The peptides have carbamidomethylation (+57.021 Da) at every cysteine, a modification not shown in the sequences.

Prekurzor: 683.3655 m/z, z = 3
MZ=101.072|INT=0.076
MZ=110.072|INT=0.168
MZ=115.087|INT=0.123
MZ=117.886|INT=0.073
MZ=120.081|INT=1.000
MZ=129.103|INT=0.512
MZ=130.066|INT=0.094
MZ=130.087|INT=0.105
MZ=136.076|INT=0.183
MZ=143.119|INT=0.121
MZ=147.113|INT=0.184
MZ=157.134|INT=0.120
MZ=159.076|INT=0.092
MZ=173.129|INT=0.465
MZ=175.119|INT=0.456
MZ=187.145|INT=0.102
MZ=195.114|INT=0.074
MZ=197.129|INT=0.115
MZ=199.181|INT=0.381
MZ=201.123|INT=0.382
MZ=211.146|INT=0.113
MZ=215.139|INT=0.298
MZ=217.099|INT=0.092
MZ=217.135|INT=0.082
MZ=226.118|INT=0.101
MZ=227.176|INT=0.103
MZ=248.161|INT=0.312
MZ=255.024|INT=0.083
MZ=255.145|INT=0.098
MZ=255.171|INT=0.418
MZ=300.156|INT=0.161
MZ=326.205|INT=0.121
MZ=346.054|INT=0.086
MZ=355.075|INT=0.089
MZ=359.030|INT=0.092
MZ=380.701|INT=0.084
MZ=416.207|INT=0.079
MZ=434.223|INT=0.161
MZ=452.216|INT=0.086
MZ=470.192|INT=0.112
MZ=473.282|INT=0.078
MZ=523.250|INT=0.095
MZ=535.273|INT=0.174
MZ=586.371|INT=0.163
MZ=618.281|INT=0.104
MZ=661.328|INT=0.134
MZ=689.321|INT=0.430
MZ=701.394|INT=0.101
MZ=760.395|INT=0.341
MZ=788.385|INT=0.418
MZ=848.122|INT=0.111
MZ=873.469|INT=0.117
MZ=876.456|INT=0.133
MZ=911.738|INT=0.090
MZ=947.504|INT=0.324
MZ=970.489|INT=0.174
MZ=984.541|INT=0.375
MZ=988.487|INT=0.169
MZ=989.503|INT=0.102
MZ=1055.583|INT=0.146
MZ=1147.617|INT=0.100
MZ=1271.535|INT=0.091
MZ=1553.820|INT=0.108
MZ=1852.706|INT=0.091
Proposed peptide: RPFGCAVLSIADLLTGETK [confident, 99%]
Monoisotopic mass: 2047.0772 Da | Share of listed intensity explained: 41% | Bond coverage: 11 of 18 | Protein: Dedicator of cytokinesis protein 4 (DOCK4, Q8N1I0) | Position in protein: 299-317 | Species: Homo sapiens
Assigned peaks: 120.081 -> immonium F; 129.103 -> y1-H2O; 130.087 -> y1-NH3; 147.113 -> y1; 248.161 -> y2; 300.156 -> IAD internal; 416.207 -> y4-H2O; 434.223 -> y4; 535.273 -> y5; 618.281 -> b5; 689.321 -> b6; 760.395 -> a7; 788.385 -> b7; 876.456 -> y8; 947.504 -> y9; 970.489 -> b9-H2O; 988.487 -> b9; 1147.617 -> y11

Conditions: organism=Homo sapiens. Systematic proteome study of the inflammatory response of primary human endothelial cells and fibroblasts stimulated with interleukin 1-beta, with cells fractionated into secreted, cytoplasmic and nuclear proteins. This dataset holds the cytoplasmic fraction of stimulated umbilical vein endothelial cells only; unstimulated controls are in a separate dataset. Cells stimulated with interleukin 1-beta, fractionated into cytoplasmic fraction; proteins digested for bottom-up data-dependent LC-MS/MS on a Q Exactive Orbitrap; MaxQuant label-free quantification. Experimental condition: strain: HUVEC (primary human umbilical vein endothelial cells); material: endothelial cells; treatment: interleukin 1-beta; extract: cytoplasmic fraction; method: Q Exactive, data-dependent acquisition, label-free. The peptides result from digestion with trypsin. Spectra were acquired by HCD fragmentation.